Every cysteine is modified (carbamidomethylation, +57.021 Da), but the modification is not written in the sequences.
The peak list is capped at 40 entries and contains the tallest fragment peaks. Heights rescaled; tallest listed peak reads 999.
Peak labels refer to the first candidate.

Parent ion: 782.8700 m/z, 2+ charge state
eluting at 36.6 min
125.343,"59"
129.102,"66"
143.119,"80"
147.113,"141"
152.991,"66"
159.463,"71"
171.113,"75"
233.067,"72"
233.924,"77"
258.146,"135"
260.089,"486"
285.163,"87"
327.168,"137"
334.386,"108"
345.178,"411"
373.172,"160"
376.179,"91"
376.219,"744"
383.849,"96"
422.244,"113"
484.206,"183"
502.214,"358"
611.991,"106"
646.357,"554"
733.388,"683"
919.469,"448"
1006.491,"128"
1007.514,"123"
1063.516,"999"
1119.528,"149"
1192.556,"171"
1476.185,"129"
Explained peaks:
- y_1, 147.113
- y_3, 376.219
- y_6, 646.357
- y_7, 733.388
- y_8, 919.469
- y_9, 1006.491
- y_10, 1063.516
- y_11, 1192.556
- b_3, 260.089
- b_4, 373.172
- b_5, 502.214
- y_1-H2O, 129.102
- y_2-NH3, 258.146
- b_5-H2O, 484.206
- a_4, 345.178
- internal-GL-CO, 143.119
- internal-GL, 171.113
Interpretation: SN[Deamidated]GLEGSWSGNVTQK
Confidence: confident, 99%
Monoisotopic mass: 1563.7165 Da | Precursor error: +5.7 ppm | Explained intensity: 80% | Cleavages seen: 9 of 14 | From protein: Protein Jade-3 (JADE3, Q92613) | Location: 666-680 | Taxon: Homo sapiens | Order not fixed by the main ion series: S1-G3, G10-V12, T13-Q14

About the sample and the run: The sample is from Homo sapiens. Proteolysis was carried out with trypsin. The spectra were recorded with HCD fragmentation.